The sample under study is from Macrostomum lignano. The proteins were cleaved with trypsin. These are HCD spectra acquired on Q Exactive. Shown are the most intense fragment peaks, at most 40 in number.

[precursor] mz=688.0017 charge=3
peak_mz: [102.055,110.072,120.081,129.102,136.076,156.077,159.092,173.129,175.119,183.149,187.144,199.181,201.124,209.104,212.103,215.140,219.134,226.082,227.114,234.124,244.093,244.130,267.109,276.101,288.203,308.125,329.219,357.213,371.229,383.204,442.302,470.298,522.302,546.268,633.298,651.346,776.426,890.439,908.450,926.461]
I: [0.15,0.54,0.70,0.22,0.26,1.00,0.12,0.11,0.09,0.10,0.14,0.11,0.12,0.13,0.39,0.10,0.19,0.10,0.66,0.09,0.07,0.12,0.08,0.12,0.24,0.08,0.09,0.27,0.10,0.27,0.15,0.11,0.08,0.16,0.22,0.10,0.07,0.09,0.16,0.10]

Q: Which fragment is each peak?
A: 156.077 (y1) | 120.081 (imm. F) | 227.114 (y2) | 110.072 (imm. H) | 383.204 (y4) | 136.076 (imm. Y) | 633.298 (y6) | 908.450 (b9-18) | 546.268 (y5) | 102.055 (imm. E) | 187.144 (a2) | 209.104 (y2-18) | 201.124 (internal-SI) | 173.129 (internal-SI-28) | 215.140 (b2) | 926.461 (b9) | 651.346 (b6) | 226.082 (internal-EN-18) | 522.302 (b5) | 308.125 (internal-SYG) | 267.109 (internal-HE) | 244.093 (internal-EN)

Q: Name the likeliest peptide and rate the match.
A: LTGLHETSSIENFSYGVAH
ID confidence: 0.99

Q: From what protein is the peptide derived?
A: Glutamine synthetase (A0A1I8GI57), residues 299 to 317 (shared; other genes: 1).

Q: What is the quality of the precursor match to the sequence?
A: By calculation the m/z is 688.0007, which means an error of +1.4 ppm.

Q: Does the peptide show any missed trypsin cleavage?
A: It has none.